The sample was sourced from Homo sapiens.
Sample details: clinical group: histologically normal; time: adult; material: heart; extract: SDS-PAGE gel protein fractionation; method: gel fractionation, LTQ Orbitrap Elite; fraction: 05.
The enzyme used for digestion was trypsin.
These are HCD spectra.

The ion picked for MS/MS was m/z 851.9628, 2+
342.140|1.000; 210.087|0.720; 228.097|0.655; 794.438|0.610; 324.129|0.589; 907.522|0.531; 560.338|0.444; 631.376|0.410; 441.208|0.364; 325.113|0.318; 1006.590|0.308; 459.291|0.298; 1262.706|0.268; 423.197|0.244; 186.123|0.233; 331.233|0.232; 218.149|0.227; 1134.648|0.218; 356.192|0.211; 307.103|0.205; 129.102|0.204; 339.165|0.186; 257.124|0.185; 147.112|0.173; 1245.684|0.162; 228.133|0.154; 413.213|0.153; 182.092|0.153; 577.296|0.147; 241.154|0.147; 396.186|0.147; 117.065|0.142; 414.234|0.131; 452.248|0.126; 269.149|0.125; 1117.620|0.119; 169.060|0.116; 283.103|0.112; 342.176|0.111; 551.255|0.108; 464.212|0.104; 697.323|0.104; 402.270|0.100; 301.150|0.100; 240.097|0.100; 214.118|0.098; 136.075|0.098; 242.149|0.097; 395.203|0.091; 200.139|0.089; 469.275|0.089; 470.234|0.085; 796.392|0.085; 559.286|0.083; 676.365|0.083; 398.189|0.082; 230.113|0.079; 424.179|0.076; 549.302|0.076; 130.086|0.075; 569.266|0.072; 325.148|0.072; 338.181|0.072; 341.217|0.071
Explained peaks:
m/z 147.112: y1
m/z 218.149: y2
m/z 331.233: y3
m/z 402.270: y4
m/z 459.291: y5
m/z 560.338: y6
m/z 631.376: y7
m/z 794.438: y8
m/z 907.522: y9
m/z 1006.590: y10
m/z 1134.648: y11
m/z 1262.706: y12
m/z 228.097: b2
m/z 342.140: b3
m/z 441.208: b4
m/z 569.266: b5
m/z 697.323: b6
m/z 796.392: b7
m/z 129.102: y1-H2O
m/z 130.086: y1-NH3
m/z 200.139: y2-H2O
m/z 1117.620: y11-NH3
m/z 1245.684: y12-NH3
m/z 210.087: b2-H2O
m/z 324.129: b3-H2O
m/z 325.113: b3-NH3
m/z 423.197: b4-H2O
m/z 424.179: b4-NH3
m/z 551.255: b5-H2O
m/z 413.213: a4
m/z 186.123: internal NV-CO
m/z 214.118: internal NV
m/z 228.133: internal VQ
m/z 230.113: internal ATG
m/z 242.149: internal GAL
m/z 257.124: internal QQ
m/z 301.150: internal ATGA
m/z 341.217: internal QVI
m/z 342.176: internal QNV
m/z 356.192: internal VQQ
m/z 469.275: internal QQVI
m/z 470.234: internal QNVQ
m/z 136.075: immonium Y
Peptide call: (+42.01)-GQNVQQVIYATGALAK [0.99]
Calculated monoisotopic mass: 1701.9050 Da; Bonds covered: 14 of 15; From protein: Myosin-7 (MYH7, P12883); Residues: 414-429; Observed mass: 1701.911 Da